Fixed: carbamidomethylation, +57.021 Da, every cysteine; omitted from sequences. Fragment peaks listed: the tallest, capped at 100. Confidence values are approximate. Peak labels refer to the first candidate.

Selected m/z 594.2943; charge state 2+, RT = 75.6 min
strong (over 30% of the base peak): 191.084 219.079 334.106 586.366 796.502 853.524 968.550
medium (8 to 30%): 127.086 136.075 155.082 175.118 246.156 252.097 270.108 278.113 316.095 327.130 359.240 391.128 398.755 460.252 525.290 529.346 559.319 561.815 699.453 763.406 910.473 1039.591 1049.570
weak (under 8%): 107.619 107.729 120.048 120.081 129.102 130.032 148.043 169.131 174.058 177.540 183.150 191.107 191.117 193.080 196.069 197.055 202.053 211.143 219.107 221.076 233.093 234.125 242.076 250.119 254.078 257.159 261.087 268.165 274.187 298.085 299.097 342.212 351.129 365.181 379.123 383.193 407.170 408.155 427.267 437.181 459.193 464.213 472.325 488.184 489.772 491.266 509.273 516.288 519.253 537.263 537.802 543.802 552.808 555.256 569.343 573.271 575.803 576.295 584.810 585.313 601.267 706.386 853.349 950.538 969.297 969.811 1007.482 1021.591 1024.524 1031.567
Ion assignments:
| m/z | ion |
|---|---|
| 175.118 | y(1) +R |
| 274.187 | y(2) +V |
| 460.252 | y(4) +GE |
| 559.319 | y(5) +V |
| 706.386 | y(6) +F |
| 763.406 | y(7) +G |
| 910.473 | y(8) +F |
| 1024.524 | y(9) +N |
| 278.113 | b(2) +YN |
| 257.159 | y(2)-NH3 |
| 1007.482 | y(9)-NH3 |
| 261.087 | b(2)-NH3 |
| 407.170 | b(3)-H2O |
| 408.155 | b(3)-NH3 |
| 250.119 | a(2) |
| 120.081 | imm(F) |
| 136.075 | imm(Y) |
Candidates: {"YNFGFVGEVR": "90%"}
PTMs: none
Chemical formula: C56H78N14O15
Residues whose order the peaks leave open: G7-E8
Probable co-eluting peptide: M[Oxidation]ADGPLGGLLAR, 2+, precursor 593.82. Ions: b(2) 219.079, y(2) 246.156, b(3) 334.106, y(3) 359.240, b(4) 391.128, y(4) 472.325, y(5) 529.346, y(6) 586.366, b(6) 601.267, y(7) 699.453, y(8) 796.502, y(9) 853.524, y(10) 968.550, y(11) 1039.591

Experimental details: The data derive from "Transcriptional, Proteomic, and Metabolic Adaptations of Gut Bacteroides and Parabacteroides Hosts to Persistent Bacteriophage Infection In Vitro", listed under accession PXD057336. Protease for the digest: trypsin. Note that the data were acquired on Orbitrap Exploris 480 with HCD fragmentation.